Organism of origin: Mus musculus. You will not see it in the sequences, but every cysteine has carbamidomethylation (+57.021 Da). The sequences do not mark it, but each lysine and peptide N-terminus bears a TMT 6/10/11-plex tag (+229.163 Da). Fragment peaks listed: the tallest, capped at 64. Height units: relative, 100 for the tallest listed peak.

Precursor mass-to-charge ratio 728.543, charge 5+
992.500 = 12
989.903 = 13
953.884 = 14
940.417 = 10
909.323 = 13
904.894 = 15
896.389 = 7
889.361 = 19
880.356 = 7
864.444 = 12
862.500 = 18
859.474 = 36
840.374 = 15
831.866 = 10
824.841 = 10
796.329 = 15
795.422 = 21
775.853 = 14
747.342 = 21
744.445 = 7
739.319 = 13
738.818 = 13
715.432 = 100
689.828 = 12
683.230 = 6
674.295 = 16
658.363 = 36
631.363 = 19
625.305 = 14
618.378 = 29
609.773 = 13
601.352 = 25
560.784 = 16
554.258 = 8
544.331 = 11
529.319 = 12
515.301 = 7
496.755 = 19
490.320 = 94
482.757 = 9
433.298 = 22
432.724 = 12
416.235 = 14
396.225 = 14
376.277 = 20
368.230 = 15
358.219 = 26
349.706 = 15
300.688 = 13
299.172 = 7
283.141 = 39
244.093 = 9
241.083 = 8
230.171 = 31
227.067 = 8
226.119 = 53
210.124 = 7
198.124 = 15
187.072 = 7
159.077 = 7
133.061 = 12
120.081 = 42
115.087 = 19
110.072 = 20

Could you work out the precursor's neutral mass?
Multiplying (m/z − 1.00728) by 5 gives a neutral mass of 3637.679 Da.

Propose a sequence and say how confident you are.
{"GELEHS[+79.9663]QQEEDGEEAM[+15.9949]VGTPQGLFPQGGK": "99%"}

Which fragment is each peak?
376.277 [y1]; 433.298 [y2]; 490.320 [y3]; 618.378 [y4]; 715.432 [y5]; 358.219 [y5²⁺]; 862.500 [y6]; 416.235 [b2]; 529.319 [b3]; 658.363 [b4]; 795.422 [b5]; 609.773 [b8²⁺]; 674.295 [b9²⁺]; 738.818 [b10²⁺]; 796.329 [b11²⁺]; 824.841 [b12²⁺]; 889.361 [b13²⁺]; 953.884 [b14²⁺]; 601.352 [y4-NH3]; 349.706 [y5-NH3²⁺]; 864.444 [b6-H3PO4]; 432.724 [b6-H3PO4²⁺]; 992.500 [b7-H3PO4]; 496.755 [b7-H3PO4²⁺]; 560.784 [b8-H3PO4²⁺]; 625.305 [b9-H3PO4²⁺]; 689.828 [b10-H3PO4²⁺]; 747.342 [b11-H3PO4²⁺]; 775.853 [b12-H3PO4²⁺]; 840.374 [b13-H3PO4²⁺]; 880.356 [b13-H2O²⁺]; 904.894 [b14-H3PO4²⁺]; 940.417 [b15-H3PO4²⁺]; 159.077 [GT internal]; 187.072 [GE internal]; 198.124 [PQ-CO internal]; 226.119 [PQ internal]; 283.141 [PQG internal]; 299.172 [QGL internal]; 396.225 [PQGL internal]; 110.072 [immonium H]; 120.081 [immonium F]; 230.171 [intact tag]; 739.319 [b10²⁺ M+1]

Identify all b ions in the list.
b2, b3, b4, b5, b8, b9, b10, b11, b12, b13 and b14.

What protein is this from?
Chromogranin-A (Chga, P26339), residues 303 to 331.